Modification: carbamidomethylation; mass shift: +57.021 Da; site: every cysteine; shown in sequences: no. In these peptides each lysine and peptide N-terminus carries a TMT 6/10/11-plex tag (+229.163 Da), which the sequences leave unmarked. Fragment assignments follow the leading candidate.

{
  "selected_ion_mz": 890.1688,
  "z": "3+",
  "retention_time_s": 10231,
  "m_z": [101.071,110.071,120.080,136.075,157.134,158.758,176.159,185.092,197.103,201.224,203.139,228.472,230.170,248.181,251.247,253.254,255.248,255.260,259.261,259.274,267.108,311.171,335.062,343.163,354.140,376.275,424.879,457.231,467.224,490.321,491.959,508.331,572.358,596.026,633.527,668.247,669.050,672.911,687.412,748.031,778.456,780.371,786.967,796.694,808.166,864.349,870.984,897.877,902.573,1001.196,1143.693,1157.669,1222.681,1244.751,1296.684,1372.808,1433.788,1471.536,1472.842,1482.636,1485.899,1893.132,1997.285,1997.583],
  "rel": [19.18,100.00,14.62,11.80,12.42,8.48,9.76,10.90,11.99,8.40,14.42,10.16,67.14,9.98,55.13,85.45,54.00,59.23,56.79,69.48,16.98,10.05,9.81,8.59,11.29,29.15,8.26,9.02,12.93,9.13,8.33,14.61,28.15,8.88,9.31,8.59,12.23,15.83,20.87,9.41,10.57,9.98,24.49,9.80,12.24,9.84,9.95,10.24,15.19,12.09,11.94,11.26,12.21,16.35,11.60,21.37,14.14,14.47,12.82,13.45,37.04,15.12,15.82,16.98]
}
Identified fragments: 101.071 imm Q, 110.071 imm H, 203.139 y2, 230.170 cleaved tag, 354.140 internal SHE, 467.224 internal LSHE, 508.331 b5(2+), 572.358 b6(2+), 778.456 b10-NH3(2+), 786.967 b10(2+), 902.573 b4, 1143.693 b6, 1244.751 b7, 1296.684 y12, 1372.808 b8, 1485.899 b9
Leading candidate: KLSDLQTQLSHEIQSDALAI
Confidence in the match: 90%
PTMs: only the fixed ones
Calculated mass: 2667.4849 Da
Precursor error: -0.1 ppm
Explained intensity: 32%
Protein: DNA-directed RNA polymerase II subunit RPB3 (MGAL_10B076734, A0A8B6GIV3)
Residues: 254-273
Protein's organism: Mytilus galloprovincialis
Order not shown by the fragments: K1-D4, H11-L18, A19-I20

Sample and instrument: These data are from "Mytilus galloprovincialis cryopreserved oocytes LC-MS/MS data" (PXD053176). Sampled organism(s): Mytilus galloprovincialis. Sample details: material: oocytes; multiplexed conditions: seawater control, DMSO 1.5 M, ethylene glycol 1.5 M, each cryoprotectant with flash freezing or monitored slow freezing; fraction: 5. Digest: trypsin. Spectra from LTQ Orbitrap Elite.